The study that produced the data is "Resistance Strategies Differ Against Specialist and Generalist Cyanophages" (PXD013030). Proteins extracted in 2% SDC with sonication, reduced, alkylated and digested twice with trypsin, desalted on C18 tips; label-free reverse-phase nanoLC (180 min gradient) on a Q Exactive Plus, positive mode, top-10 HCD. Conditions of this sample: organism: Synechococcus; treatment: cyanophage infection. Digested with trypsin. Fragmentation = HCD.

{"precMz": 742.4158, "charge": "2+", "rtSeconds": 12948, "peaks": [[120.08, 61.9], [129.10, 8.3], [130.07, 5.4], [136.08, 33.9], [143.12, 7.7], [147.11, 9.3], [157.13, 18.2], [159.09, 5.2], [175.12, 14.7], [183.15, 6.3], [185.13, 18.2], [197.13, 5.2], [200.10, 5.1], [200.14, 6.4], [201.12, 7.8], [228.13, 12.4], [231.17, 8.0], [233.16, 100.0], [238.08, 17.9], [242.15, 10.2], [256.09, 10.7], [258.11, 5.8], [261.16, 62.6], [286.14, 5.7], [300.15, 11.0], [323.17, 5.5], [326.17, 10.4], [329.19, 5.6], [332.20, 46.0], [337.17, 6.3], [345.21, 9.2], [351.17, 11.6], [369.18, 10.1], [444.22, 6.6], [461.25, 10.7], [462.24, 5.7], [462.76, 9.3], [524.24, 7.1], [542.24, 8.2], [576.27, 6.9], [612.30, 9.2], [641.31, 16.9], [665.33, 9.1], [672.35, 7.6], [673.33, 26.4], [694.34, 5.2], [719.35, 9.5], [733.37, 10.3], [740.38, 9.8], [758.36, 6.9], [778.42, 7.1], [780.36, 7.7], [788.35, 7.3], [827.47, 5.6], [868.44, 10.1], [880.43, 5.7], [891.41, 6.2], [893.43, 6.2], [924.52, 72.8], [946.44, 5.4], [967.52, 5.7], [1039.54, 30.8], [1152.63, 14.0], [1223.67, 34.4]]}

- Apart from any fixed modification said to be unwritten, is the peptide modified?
  Modifications to report: none.

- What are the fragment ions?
  120.08 [immonium F], 129.10 [y1-H2O], 136.08 [immonium Y], 147.11 [y1], 157.13 [int IA-CO], 185.13 [int IA], 233.16 [a2], 261.16 [b2], 300.15 [int ALD], 326.17 [int LDP], 332.20 [b3], 462.76 [y8(2+)], 665.33 [int PSGYFL], 924.52 [y8], 1039.54 [y9], 1152.63 [y10], 1223.67 [y11]

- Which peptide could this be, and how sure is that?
  FIALDPSGYFLIK
Certainty: high

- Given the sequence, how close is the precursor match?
  The theoretical m/z is 742.4134, which gives an error of +3.2 ppm.